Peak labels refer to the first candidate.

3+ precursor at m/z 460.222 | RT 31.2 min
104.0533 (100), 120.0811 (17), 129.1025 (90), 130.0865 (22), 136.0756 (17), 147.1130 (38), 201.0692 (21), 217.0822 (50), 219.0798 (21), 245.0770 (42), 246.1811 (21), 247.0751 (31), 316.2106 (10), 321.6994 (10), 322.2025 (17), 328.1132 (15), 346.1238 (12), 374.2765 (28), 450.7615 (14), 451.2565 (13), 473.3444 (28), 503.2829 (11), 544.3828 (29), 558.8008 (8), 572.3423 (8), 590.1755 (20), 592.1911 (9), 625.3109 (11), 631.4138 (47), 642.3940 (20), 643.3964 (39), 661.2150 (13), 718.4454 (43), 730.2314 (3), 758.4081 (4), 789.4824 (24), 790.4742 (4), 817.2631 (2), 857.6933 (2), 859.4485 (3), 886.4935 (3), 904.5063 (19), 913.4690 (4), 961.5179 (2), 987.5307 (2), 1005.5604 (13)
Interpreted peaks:
  147.1130 y1
  246.1811 y2
  374.2765 y3
  473.3444 y4
  544.3828 y5
  631.4138 y6
  316.2106 y6++
  718.4454 y7
  789.4824 y8
  904.5063 y9
  1005.5604 y10
  503.2829 y10++
  558.8008 y11++
  590.1755 b5
  661.2150 b6
  129.1025 y1-H2O
  130.0865 y1-NH3
  886.4935 y9-H2O
  730.2314 b7-H2O
  817.2631 b8-H2O
  217.0822 internal-TD
  328.1132 internal-DE(-18.01)T
  104.0533 imm M
Top candidate: M(+15.99)DE(-18.01)TDASSAVKVK 80%; alternatively M(+15.99)D(-18.01)ETDASSAVKVK 10%
The fragments leave the site open.
Species: Mus musculus

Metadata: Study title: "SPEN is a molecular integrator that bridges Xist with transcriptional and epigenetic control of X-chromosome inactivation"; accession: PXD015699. Sample origin: Mus musculus. The sample: material: nuclear extract; extract: GFP-trap immunoprecipitate. For digestion, trypsin was used. Spectra were recorded on Q Exactive HF-X using HCD fragmentation.